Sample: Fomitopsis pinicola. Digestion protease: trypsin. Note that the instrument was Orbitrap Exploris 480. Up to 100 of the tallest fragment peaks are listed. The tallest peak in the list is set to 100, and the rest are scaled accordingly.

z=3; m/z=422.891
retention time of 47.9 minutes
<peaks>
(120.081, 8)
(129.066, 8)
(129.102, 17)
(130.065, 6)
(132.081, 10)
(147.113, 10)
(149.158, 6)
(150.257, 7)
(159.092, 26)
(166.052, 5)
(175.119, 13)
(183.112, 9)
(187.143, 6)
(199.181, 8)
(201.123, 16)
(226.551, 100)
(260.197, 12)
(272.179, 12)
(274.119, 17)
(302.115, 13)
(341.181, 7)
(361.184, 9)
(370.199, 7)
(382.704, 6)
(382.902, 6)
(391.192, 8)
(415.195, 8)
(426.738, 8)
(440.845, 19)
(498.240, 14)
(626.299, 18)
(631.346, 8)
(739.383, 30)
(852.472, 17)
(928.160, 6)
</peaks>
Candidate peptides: {"LDWLIQHGER": 0.99}
Modifications: none; Calculated mass: 1265.6517 Da; Intensity explained: 35%; Cleavages seen: 6 of 9; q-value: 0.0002; Source protein: Aldehyde dehydrogenase domain-containing protein (FOMPIDRAFT_1022465, S8EH06); Neutral mass: 1265.651 Da; Stretches of unproven order: L1-W3, G8-E9
Labelled peaks: W immonium (159.092), y1+ (175.119), a2+ (201.123), y3+ (361.184), y6++ (370.199), b3+ (415.195), y7++ (426.738), y4+ (498.240), y5+ (626.299), y6+ (739.383), y7+ (852.472)